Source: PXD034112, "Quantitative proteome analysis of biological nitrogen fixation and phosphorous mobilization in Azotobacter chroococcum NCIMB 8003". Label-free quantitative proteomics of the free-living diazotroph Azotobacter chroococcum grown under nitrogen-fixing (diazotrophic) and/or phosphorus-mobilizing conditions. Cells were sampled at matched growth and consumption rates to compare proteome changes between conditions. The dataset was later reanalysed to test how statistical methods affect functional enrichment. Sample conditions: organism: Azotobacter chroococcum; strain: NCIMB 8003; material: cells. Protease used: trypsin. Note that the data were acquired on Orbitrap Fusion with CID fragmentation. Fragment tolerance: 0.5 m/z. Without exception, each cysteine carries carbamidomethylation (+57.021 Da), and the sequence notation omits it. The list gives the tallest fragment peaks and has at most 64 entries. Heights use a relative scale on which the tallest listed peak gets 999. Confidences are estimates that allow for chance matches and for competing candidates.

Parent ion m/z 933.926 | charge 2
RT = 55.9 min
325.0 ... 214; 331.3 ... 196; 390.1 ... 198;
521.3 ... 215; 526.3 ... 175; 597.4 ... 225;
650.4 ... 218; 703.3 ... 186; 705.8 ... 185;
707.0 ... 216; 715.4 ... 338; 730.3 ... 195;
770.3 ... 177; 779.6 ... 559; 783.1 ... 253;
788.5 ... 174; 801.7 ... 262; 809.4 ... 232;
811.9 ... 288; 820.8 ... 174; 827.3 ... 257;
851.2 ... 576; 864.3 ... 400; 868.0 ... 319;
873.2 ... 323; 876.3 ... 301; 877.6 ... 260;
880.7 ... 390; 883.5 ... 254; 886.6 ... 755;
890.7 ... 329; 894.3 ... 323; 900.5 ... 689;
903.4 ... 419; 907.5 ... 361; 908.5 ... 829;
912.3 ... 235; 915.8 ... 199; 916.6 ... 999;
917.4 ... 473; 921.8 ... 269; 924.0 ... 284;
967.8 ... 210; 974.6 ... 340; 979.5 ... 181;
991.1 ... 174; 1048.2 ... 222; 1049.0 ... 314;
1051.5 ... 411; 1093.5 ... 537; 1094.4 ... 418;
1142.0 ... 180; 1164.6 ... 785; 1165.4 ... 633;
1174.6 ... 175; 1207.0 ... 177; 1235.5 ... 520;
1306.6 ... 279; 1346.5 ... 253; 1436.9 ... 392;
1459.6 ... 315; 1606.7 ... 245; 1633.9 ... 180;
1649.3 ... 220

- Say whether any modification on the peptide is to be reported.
  Yes, modified as follows: oxidation on M15.

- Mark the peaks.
  y3-H2O = 390.1; y4 = 521.3; y5 = 650.4; b7 = 703.3; y6 = 779.6; y16^2+ = 890.7; b9 = 903.4; y9 = 1093.5; y9 M+1 = 1094.4; y10 = 1164.6; y10 M+1 = 1165.4; y11 = 1235.5; y12 = 1306.6; b13 = 1346.5; b14 = 1459.6; b15 = 1606.7

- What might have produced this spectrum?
  SNMVEAAAEANEELM(+15.99)NK (prob. 99%)

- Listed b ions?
  b7, b9, b13, b14 and b15.

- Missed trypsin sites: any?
  None were missed.

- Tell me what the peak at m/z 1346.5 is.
  That peak, m/z 1346.5, is b13: the first 13 residues (SNMVEAAAEANEE), charge 1+.